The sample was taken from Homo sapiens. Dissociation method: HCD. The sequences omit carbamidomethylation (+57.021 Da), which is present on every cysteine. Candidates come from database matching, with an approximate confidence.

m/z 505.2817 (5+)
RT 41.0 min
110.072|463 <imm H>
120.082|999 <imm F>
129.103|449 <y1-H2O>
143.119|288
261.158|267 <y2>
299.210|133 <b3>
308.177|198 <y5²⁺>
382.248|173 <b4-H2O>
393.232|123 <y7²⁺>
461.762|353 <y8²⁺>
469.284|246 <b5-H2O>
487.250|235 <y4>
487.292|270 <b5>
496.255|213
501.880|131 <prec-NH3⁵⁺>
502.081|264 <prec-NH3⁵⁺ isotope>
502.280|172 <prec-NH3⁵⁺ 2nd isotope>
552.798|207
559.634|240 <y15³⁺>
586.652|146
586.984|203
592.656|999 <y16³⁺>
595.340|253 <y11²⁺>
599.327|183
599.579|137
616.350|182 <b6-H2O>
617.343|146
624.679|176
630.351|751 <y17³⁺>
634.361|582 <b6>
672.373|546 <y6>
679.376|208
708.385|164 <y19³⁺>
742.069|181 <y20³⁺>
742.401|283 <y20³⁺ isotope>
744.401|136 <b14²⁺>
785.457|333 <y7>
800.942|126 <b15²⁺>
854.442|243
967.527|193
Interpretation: KGITSFLVDRDTPGLHIGKPENK
Certainty: 0.99
Formula: C112H184N32O34 | Theoretical neutral mass: 2521.3653 Da | Precursor error: +2.7 ppm | Backbone bonds with an ion: 14 of 22 | Protein match: Short/branched chain specific acyl-CoA dehydrogenase, mitochondrial (ACADSB, P45954) | Position in protein: 230-252 | Neutral mass: 2521.372 Da